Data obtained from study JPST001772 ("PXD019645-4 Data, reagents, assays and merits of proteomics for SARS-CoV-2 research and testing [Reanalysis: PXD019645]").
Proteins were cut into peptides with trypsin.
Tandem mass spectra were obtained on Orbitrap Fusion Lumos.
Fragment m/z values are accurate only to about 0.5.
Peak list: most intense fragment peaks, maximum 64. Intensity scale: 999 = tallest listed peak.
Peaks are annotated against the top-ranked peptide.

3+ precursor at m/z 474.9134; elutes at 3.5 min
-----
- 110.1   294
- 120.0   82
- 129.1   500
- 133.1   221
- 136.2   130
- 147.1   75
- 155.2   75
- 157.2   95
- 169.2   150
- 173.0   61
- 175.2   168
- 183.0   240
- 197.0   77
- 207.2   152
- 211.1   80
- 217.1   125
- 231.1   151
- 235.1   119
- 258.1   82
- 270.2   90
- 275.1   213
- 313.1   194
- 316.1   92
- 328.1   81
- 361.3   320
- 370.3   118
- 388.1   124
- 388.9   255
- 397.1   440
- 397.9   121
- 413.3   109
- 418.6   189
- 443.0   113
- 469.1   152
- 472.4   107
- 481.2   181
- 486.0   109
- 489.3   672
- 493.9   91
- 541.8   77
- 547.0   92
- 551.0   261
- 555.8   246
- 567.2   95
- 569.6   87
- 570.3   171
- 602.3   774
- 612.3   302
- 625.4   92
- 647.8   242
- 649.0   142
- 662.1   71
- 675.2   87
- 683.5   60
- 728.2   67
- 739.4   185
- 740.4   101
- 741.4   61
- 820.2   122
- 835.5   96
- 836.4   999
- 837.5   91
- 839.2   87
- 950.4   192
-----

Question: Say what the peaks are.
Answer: 175.2 y1 +R; 361.3 y3 +AD; 489.3 y4 +Q; 602.3 y5 +I; 739.4 y6 +H; 370.3 y6++; 836.4 y7 +P; 418.6 y7++; 950.4 y8 +N; 555.8 y9++ +C(cam); 612.3 y10++ +L; 647.8 y11++ +A; 313.1 b3 +KAL; 567.2 b10++; 570.3 b5-NH3; 157.2 b3++ or y1-H2O; 469.1 parent-H2O+++; 110.1 imm(H); 740.4 y6 isotope; 837.5 y7 isotope

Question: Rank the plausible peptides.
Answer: KALC(cam)NPHIQADR (confidence 99%)

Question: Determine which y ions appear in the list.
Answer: y1, y3, y4, y5, y6, y7, y8, y9, y10 and y11.

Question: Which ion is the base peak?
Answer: The m/z 836.4 peak is y7, meaning the last 7 residues (PHIQADR), charge 1+.